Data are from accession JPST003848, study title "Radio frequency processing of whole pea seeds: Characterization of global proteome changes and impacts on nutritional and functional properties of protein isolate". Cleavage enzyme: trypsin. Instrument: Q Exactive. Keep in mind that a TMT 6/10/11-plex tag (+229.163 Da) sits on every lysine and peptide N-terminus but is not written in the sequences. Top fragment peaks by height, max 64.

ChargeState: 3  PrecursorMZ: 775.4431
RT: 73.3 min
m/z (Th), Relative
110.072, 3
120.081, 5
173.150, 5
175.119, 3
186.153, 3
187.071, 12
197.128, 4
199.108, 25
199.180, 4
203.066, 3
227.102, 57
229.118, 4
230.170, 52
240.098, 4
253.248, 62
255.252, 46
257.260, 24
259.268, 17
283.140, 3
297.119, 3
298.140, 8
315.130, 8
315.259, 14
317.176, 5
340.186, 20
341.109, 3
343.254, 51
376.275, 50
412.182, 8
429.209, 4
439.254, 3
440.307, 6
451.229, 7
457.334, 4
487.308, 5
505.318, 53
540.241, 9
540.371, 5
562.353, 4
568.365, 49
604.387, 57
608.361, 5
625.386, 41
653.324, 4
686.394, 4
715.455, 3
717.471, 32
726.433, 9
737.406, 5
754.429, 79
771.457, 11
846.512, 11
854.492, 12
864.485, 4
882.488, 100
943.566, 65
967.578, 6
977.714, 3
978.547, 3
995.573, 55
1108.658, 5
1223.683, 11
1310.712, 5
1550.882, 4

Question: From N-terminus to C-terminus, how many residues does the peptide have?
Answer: The peptide is 17 residues long.

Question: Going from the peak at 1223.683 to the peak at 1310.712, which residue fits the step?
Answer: A difference of 87.029 is observed; it matches serine (S), residue mass 87.032.

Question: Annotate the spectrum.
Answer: y1 at 376.28 | y2 at 505.32 | y3 at 604.39 | y4 at 717.47 | y5 at 846.51 | y6 at 943.57 | b1 at 343.25 | b2 at 440.31 | b3 at 568.37 | b4 at 625.39 | b5 at 754.43 | b6 at 882.49 | b7 at 995.57 | b8 at 1108.66 | b9 at 1223.68 | b10 at 1310.71 | y2-H2O at 487.31 | b4-NH3 at 608.36 | b5-NH3 at 737.41 | b6-H2O at 864.49 | b7-NH3 at 978.55 | a1 at 315.26 | a3 at 540.37 | a5 at 726.43 | a6 at 854.49 | a7 at 967.58 | internal-GE at 187.07 | internal-PE-CO at 199.11 | internal-DS at 203.07 | internal-PE at 227.10 | internal-LD at 229.12 | internal-PQG at 283.14 | internal-QGE-H2O at 297.12 | internal-APE at 298.14 | internal-QGE at 315.13 | internal-PEI at 340.19 | internal-PQGE at 412.18 | internal-PEIV at 439.25 | internal-PQGEQ at 540.24 | internal-PQGEQL at 653.32 | intact tag at 230.17

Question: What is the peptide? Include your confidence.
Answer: LPQGEQLLDSAPEIVEK, 0.99

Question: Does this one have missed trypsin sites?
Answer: No missed cleavages.

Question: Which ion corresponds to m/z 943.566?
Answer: It is y6 at m/z 943.566: the last 6 residues (PEIVEK), charge 1+.